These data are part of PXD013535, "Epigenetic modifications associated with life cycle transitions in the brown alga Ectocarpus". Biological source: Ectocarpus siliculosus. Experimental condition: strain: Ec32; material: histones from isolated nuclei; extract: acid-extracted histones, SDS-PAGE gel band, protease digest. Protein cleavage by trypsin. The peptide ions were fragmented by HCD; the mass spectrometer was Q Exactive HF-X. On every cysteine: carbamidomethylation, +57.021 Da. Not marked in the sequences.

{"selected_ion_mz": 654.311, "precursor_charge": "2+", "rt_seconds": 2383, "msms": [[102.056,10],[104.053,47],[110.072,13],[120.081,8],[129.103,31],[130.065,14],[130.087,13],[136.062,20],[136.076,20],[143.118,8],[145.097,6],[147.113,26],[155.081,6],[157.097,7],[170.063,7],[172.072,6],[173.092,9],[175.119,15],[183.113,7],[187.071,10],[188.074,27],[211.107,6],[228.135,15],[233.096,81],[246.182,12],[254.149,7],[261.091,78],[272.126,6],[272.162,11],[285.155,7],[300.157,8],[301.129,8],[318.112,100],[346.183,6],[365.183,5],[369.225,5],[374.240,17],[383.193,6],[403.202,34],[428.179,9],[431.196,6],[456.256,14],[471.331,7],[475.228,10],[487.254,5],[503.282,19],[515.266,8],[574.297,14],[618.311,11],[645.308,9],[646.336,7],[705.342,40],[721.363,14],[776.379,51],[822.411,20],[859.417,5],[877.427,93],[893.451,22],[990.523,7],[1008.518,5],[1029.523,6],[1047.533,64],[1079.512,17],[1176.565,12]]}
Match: MEGLTASDEGAVK
Certainty: almost certain, 99%
Alternatives: none
Calculated mass: 1306.6075 Da
Intensity explained: 69%
Cleavages seen: 11 of 12
Taxon: Ectocarpus siliculosus
Fragment matches: 318.112: b3+, 877.427: y9+, 233.096: a2+, 261.091: b2+, 1047.533: y11+, 776.379: y8+, 104.053: imm. M, 705.342: y7+, 403.202: a4+, 129.103: y1-H2O+, 147.113: y1+, 503.282: y5+, 374.240: y4+, 130.087: y1-NH3+, 1176.565: y12+, 246.182: y2+, 272.162: int(GLT), 618.311: y6+, 187.071: int(EG), 102.056: imm. E, 173.092: int(TA), 645.308: p-H2O++, 300.157: int(EGL), 515.266: y11-H2O++, 254.149: int(GLT-H2O), 1029.523: y11-H2O+, 431.196: b4+, 145.097: int(TA-CO), 155.081: int(TA-H2O), 859.417: y9-H2O+
Likely co-fragmented peptide: INGEATFVENGR, 2+, precursor 653.82. Ions: 175.119: y1+, 228.135: b2+, 285.155: b3+, 346.183: y3+, 475.228: y4+, 574.297: y5+, 721.363: y6+, 822.411: y7+, 893.451: y8+, 1079.512: y10+